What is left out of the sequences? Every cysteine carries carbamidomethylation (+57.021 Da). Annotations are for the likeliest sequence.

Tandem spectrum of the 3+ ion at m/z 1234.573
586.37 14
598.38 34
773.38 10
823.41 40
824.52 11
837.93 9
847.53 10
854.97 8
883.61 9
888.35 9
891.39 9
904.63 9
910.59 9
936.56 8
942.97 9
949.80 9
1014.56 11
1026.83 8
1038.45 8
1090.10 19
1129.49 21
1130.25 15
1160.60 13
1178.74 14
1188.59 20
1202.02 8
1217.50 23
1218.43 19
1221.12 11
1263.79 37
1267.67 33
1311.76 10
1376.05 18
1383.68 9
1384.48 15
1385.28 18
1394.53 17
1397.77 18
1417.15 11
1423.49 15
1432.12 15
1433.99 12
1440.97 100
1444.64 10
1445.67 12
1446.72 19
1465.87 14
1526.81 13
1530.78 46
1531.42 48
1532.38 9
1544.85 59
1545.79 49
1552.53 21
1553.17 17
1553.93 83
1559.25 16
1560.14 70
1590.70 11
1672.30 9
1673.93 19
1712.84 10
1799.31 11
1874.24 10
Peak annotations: y5 = 598.38 | y7 = 823.41 | y8 = 936.56 | y21++ = 1129.49 | b7 = 586.37 | b17 = 1444.64 | b30++ = 1383.68 | b33++ = 1553.17 | b20-H2O++ = 847.53 | y7 iso1 = 824.52
Best hit: TGDSGPAGP[Oxidation]PGPP[Oxidation]GPP[Oxidation]GP[Oxidation]PGPPSGGYDFSFLPQPPQEK
Match confidence: doubtful, 10%
Other contenders: TGDSGPAGP[Oxidation]P[Oxidation]GPP[Oxidation]GPPGP[Oxidation]PGPPSGGYDFSFLPQPPQEK [doubtful, 5%]; TGDSGPAGPP[Oxidation]GP[Oxidation]P[Oxidation]GPPGP[Oxidation]PGPPSGGYDFSFLPQPPQEK [doubtful, 5%]; TGDSGPAGP[Oxidation]PGP[Oxidation]P[Oxidation]GPPGPP[Oxidation]GPPSGGYDFSFLPQPPQEK [doubtful, 5%]; none of these [leaning, 75%]
Neutral mass: 3700.697 Da

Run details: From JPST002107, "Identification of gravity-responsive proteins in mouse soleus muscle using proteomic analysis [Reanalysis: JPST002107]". Sample from Mus musculus. The sample: strain: C57BL/6J; material: soleus muscle; treatment: hypergravity. Proteolytic enzyme: trypsin. MS instrument: LTQ Orbitrap Elite. Expect fragment mass errors of up to 0.5 m/z.